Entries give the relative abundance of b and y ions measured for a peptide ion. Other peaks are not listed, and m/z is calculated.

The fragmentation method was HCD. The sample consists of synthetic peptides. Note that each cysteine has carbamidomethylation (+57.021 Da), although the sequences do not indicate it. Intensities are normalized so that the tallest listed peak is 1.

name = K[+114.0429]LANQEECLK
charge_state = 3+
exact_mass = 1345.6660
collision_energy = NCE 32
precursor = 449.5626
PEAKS
147.113:0.360 y1
214.137:0.030 b3^2
260.197:0.330 y2
271.158:0.060 b4^2
335.188:0.020 b5^2
356.229:0.510 b2
420.228:0.600 y3
427.266:0.580 b3
541.309:0.250 b4
549.270:1.000 y4
669.368:0.170 b5
678.313:0.620 y5
798.410:0.020 b6
806.371:0.090 y6
920.414:0.070 y7
991.451:0.020 y8
1087.484:0.020 b8
END

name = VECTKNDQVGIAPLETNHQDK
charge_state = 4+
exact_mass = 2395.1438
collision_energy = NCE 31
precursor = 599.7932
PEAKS
147.113:0.070 y1
229.118:0.350 b2
262.140:0.050 y2
361.181:0.020 y9^3
371.678:0.030 y6^2
389.149:0.050 b3
390.198:0.040 y3
424.184:0.040 b7^2
436.199:0.020 y7^2
488.214:0.060 b8^2
490.197:0.010 b4
492.741:0.060 y8^2
527.257:0.080 y4
541.267:1.000 y9^2
566.259:0.030 b10^2
576.786:0.460 y10^2
593.627:0.050 y16^3
618.292:0.010 b5
633.328:0.030 y11^2
641.300:0.070 y5
658.319:0.010 b12^2
661.839:0.160 y12^2
670.008:0.010 y18^3
711.373:0.040 y13^2
723.352:0.040 y19^3
732.334:0.020 b6
742.348:0.150 y6
763.388:0.010 b14^2
766.366:0.010 y20^3
847.361:0.050 b7
871.390:0.180 y7
975.420:0.090 b8
984.474:0.110 y8
1081.527:0.490 y9
1084.524:0.010 y19^2
1131.510:0.030 b10
1152.564:0.110 y10
1322.670:0.020 y12
END

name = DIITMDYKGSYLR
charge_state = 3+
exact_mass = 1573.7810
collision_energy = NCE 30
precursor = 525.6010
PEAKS
175.119:0.045 y1
229.118:0.250 b2
342.202:0.023 b3
362.211:0.023 y6^2
443.743:0.114 y7^2
451.266:0.011 y3
501.256:0.102 y8^2
538.298:0.023 y4
566.776:0.239 y9^2
595.320:0.239 y5
617.300:0.784 y10^2
673.842:1.000 y11^2
723.415:0.102 y6
886.478:0.080 y7
1001.505:0.102 y8
1132.546:0.057 y9
1233.593:0.011 y10
END

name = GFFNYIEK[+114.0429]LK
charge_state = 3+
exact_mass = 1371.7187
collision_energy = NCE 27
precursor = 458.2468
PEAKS
147.113:0.070 y1
205.097:0.190 b2
260.197:0.120 y2
352.166:0.050 b3
372.734:0.020 y5^2
454.266:0.040 y6^2
466.208:0.080 b4
502.335:0.270 y3
511.287:0.050 y7^2
584.822:0.140 y8^2
629.272:0.190 b5
631.377:1.000 y4
744.461:0.310 y5
907.525:0.270 y6
1021.568:0.060 y7
END

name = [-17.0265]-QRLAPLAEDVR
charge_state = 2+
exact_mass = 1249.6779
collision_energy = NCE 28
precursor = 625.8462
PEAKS
175.119:0.050 y1
268.140:0.070 b2
274.187:1.000 y2
381.224:0.010 b3
389.214:0.020 y3
400.219:0.030 y7^2
452.262:0.020 b4
589.294:0.010 y5
662.398:0.010 b6
799.431:0.040 y7
862.478:0.020 b8
870.468:0.010 y8
977.505:0.440 b9
983.552:0.040 y9
1076.573:0.010 b10
END

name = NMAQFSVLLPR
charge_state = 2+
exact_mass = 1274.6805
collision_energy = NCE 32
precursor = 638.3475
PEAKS
175.119:0.080 y1
246.091:0.880 b2
272.172:0.470 y2
317.128:0.490 b3
385.256:0.260 y3
445.186:0.070 b4
498.340:0.310 y4
592.255:0.040 b5
597.408:0.190 y5
679.287:0.010 b6
684.440:0.730 y6
778.355:0.010 b7
831.509:1.000 y7
959.567:0.750 y8
1030.604:0.980 y9
END

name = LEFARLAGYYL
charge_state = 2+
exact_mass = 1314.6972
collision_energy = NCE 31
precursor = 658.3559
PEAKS
132.102:0.150 y1
243.134:0.240 b2
295.165:0.560 y2
390.202:0.030 b3
429.745:0.020 b8^2
511.277:0.030 b9^2
617.341:0.080 b5
730.425:0.040 b6
801.462:0.190 b7
855.472:0.050 y7
858.483:0.270 b8
926.509:0.100 y8
1021.547:1.000 b9
1073.578:0.370 y9
1184.610:0.200 b10
1202.620:0.070 y10
END

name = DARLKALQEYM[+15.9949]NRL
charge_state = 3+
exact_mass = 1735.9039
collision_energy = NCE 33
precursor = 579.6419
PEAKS
132.102:0.294 y1
187.071:0.216 b2
275.144:0.039 y4^2
288.203:0.216 y2
292.679:0.137 b5^2
328.198:0.804 b6^2
343.172:0.588 b3
356.676:0.412 y5^2
384.740:0.961 b7^2
402.246:0.824 y3
448.769:0.274 b8^2
456.257:0.510 b4
513.291:0.451 b9^2
541.769:0.039 y8^2
549.281:0.863 y4
584.352:0.961 b5
594.822:0.118 b10^2
641.335:0.039 y10^2
655.389:0.921 b6
712.345:1.000 y5
768.473:0.471 b7
841.387:0.980 y6
896.531:0.118 b8
969.446:0.373 y7
1025.574:0.078 b9
1082.530:0.039 y8
END

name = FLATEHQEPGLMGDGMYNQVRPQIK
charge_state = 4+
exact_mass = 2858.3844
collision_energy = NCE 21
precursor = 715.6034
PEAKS
261.160:0.222 b2
478.727:0.074 b8^2
546.269:0.148 y14^3
555.764:0.111 b10^2
612.306:0.296 b11^2
635.322:0.333 y17^3
667.356:0.148 y11^2
677.827:0.148 b12^2
678.336:0.111 y18^3
706.337:0.074 b13^2
724.869:0.148 y12^2
753.380:0.852 y13^2
809.723:0.037 y21^3
818.900:0.519 y14^2
843.406:0.111 y22^3
867.085:0.704 y23^3
867.406:1.000 b23^3
875.442:0.037 y15^2
903.953:0.074 y16^2
904.779:0.037 y24^3
952.479:0.111 y17^2
956.447:0.148 b8
1110.521:0.074 b10
1223.605:0.111 b11
END

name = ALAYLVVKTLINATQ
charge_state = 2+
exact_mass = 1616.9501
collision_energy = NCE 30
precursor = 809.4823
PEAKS
147.076:0.670 y1
185.128:0.710 b2
248.124:0.530 y2
256.166:1.000 b3
319.161:0.070 y3
419.229:0.670 b4
433.204:0.090 y4
532.313:0.470 b5
631.381:0.540 b6
685.924:0.080 b13^2
730.450:0.280 b7
888.515:0.220 y8
959.592:0.230 b9
987.583:0.130 y9
1072.677:0.210 b10
1086.652:0.090 y10
1185.760:0.240 b11
1199.736:0.140 y11
1370.841:0.050 b13
END

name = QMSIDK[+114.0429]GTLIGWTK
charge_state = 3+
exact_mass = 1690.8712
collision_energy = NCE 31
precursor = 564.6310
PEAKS
147.113:0.160 y1
248.160:0.340 y2
260.106:0.100 b2
302.676:0.050 y5^2
347.138:0.030 b3
359.218:0.030 y6^2
434.240:0.120 y3
460.222:0.020 b4
488.232:0.020 b8^2
491.261:1.000 y4
559.322:0.140 y9^2
575.249:0.060 b5
601.316:0.020 b10^2
604.345:0.950 y5
616.835:0.120 y10^2
673.377:0.030 y11^2
716.893:0.080 y12^2
717.429:0.490 y6
817.387:0.020 b6
818.477:0.200 y7
875.499:0.380 y8
1117.636:0.020 y9
1232.663:0.040 y10
END

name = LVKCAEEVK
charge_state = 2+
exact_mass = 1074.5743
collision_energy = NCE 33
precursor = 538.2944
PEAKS
147.113:0.560 y1
213.160:0.200 b2
246.181:0.220 y2
375.224:0.090 y3
432.218:1.000 y7^2
481.752:0.350 y8^2
501.285:0.060 b4
504.266:0.070 y4
575.304:0.190 y5
701.365:0.040 b6
735.334:0.760 y6
830.408:0.130 b7
863.429:0.920 y7
929.476:0.080 b8
962.498:0.090 y8
END

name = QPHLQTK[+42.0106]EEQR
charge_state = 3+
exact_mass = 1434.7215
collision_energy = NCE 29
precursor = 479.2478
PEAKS
175.119:0.160 y1
226.119:0.010 b2
303.178:0.350 y2
366.188:0.070 y5^2
416.712:0.050 y6^2
432.220:0.390 y3
476.262:0.140 b4
561.263:1.000 y4
604.320:0.040 b5
605.812:0.050 y9^2
654.339:0.060 y10^2
705.368:0.310 b6
731.368:0.250 y5
832.416:0.210 y6
960.474:0.030 y7
END